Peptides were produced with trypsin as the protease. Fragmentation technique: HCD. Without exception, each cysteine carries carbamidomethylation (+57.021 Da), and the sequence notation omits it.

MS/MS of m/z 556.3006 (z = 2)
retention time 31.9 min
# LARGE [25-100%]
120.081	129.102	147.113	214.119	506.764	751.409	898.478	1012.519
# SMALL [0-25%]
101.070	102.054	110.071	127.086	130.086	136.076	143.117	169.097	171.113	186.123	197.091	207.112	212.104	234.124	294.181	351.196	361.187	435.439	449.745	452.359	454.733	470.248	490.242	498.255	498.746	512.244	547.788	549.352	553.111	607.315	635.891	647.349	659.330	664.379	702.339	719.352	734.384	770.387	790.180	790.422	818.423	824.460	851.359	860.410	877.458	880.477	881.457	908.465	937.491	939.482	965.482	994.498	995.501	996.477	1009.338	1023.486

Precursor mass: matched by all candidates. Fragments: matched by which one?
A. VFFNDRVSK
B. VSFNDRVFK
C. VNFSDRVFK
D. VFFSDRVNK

Answer: C

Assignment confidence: high
Fragment annotation: 120.081: imm F | 129.102: y1-H2O | 130.086: y1-NH3 | 147.113: y1 | 186.123: a2 | 197.091: b2-NH3 | 214.119: b2 | 294.181: y2 | 361.187: b3 | 449.745: y7^2 | 498.255: y8-NH3^2 | 506.764: y8^2 | 547.788: p-NH3^2 | 549.352: y4 | 647.349: y5-NH3 | 664.379: y5 | 719.352: b6 | 734.384: y6-NH3 | 751.409: y6 | 790.422: a7 | 818.423: b7 | 881.457: y7-NH3 | 898.478: y7 | 937.491: a8 | 965.482: b8 | 995.501: y8-NH3 | 1012.519: y8